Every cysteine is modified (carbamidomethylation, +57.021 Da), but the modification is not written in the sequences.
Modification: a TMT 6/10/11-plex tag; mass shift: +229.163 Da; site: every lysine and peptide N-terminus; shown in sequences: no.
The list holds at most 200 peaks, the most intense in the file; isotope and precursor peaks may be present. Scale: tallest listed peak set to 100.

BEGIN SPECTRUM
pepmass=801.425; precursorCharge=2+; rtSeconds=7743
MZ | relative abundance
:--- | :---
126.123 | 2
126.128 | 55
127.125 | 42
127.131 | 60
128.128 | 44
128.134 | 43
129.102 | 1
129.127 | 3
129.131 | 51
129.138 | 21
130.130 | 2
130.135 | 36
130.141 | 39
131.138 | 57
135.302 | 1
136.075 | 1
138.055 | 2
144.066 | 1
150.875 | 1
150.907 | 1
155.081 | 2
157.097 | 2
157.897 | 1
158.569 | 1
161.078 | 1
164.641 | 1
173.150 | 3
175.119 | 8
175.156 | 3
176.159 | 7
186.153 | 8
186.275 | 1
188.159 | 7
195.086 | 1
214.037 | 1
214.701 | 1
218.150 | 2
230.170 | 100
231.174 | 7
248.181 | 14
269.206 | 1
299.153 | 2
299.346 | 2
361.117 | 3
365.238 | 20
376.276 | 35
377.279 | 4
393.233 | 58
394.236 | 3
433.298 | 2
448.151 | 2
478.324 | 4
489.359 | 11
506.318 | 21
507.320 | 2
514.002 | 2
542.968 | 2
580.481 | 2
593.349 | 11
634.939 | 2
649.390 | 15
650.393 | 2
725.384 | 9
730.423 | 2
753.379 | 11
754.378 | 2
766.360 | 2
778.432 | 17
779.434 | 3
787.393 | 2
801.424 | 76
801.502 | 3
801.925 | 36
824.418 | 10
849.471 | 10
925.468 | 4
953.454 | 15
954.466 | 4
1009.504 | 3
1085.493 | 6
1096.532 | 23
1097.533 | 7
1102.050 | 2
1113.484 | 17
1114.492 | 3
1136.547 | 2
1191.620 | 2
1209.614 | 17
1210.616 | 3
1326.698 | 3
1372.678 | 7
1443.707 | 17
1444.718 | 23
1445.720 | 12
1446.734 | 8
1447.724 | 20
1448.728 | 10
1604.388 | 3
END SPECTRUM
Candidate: YISCAECLK, secure, 99%
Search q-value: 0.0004
From protein: Integrin beta-2 (ITGB2, P05107)
Location: 625-633
Taxon: Homo sapiens
Neutral mass: 1600.835 Da
Order taken from the database: none
Labelled peaks: 376.28 = y1; 489.36 = y2; 649.39 = y3; 778.43 = y4; 849.47 = y5; 1009.50 = y6; 1096.53 = y7; 1209.61 = y8; 393.23 = b1; 506.32 = b2; 593.35 = b3; 753.38 = b4; 824.42 = b5; 953.45 = b6; 1113.48 = b7; 365.24 = a1; 478.32 = a2; 725.38 = a4; 925.47 = a6; 1085.49 = a7; 801.42 = prec²⁺; 361.12 = internal CAE; 448.15 = internal SCAE; 136.08 = imm Y; 230.17 = whole tag; 126.12 = reporter ion; 126.13 = reporter ion; 127.13 = reporter ion; 127.13 = reporter ion; 128.13 = reporter ion; 128.13 = reporter ion; 129.13 = reporter ion; 129.13 = reporter ion; 129.14 = reporter ion; 130.13 = reporter ion; 130.14 = reporter ion; 130.14 = reporter ion; 131.14 = reporter ion; 231.17 = whole tag iso1; 377.28 = y1 iso1; 394.24 = b1 iso1; 507.32 = b2 iso1; 650.39 = y3 iso1; 754.38 = b4 iso1; 779.43 = y4 iso1; 801.93 = prec²⁺ iso1; 954.47 = b6 iso1; 1097.53 = y7 iso1; 1114.49 = b7 iso1; 1210.62 = y8 iso1

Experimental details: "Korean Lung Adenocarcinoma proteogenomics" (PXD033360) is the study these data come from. Taxon: Homo sapiens. Recorded for this sample: material: lung tissue; clinical group: never-smoker lung adenocarcinoma without EGFR or ALK alteration; extract: tryptic peptides, high-pH reversed-phase fraction, global proteome; fraction: 2. The protease here was trypsin. MS2 spectra: HCD, acquired on Q Exactive.